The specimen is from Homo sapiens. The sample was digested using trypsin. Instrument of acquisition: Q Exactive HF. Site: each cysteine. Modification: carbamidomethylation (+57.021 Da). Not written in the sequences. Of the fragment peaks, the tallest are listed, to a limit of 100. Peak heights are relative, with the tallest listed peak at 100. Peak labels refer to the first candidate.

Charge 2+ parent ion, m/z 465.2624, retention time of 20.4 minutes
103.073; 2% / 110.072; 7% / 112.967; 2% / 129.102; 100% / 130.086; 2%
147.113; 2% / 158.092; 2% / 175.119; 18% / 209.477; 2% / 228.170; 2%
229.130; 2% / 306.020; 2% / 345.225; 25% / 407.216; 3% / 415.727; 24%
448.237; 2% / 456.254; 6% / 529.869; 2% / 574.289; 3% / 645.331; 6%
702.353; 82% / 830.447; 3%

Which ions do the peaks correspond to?
ion	m/z
y1-NH3	158.092
y1	175.119
b2	228.170
y3	345.225
y8-NH3++	407.216
y8++	415.727
parent-H2O++	456.254
y5	574.289
y6	645.331
y7	702.353
y8	830.447

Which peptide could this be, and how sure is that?
VKGANDGIR (confident, 99%)

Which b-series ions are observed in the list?
b2.

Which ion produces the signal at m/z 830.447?
m/z 830.447: y8, the last 8 residues (KGANDGIR), charge 1+.

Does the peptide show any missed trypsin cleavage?
1, namely after K2.

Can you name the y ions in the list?
y1, y3, y5, y6, y7 and y8.